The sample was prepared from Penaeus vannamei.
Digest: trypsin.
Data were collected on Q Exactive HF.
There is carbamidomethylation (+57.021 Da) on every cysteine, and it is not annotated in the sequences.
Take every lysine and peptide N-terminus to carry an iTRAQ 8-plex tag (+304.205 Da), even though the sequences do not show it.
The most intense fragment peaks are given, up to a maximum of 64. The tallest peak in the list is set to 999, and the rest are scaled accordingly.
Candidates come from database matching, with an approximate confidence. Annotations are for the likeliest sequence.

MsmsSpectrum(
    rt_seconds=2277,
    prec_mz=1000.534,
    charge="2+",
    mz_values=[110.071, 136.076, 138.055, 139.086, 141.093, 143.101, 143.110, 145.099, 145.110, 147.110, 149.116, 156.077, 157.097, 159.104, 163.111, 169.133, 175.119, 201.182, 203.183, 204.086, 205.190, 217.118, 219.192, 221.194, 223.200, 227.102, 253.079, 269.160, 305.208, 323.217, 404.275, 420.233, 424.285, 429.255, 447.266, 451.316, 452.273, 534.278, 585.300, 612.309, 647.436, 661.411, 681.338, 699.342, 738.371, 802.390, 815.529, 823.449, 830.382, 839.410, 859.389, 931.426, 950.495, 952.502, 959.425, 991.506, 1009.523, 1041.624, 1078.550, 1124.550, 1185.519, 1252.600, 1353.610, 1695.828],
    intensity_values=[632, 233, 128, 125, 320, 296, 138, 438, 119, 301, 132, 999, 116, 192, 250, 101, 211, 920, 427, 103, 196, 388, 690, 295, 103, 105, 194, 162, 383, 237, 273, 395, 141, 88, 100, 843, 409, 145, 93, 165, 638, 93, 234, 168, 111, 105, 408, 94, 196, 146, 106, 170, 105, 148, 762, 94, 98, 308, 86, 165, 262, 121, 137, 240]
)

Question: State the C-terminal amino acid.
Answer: K = lysine.

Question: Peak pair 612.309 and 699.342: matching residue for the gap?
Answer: Gap of 87.033 observed, consistent with residue mass 87.032 for serine (S).

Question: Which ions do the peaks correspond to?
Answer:
| m/z | ion |
|---|---|
| 424.29 | a(1) |
| 451.32 | y(1) |
| 612.31 | b(2) |
| 647.44 | y(3) |
| 681.34 | b(3)-H2O |
| 699.34 | b(3) |
| 802.39 | a(4) |
| 815.53 | y(5) |
| 830.38 | b(4) |
| 931.43 | a(5) |
| 959.43 | b(5) |
| 1041.62 | y(7) |
| 1185.52 | b(7) |
| 1353.61 | b(9) |

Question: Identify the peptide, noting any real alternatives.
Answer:
1. FCSMEPEPAPVK, 0.90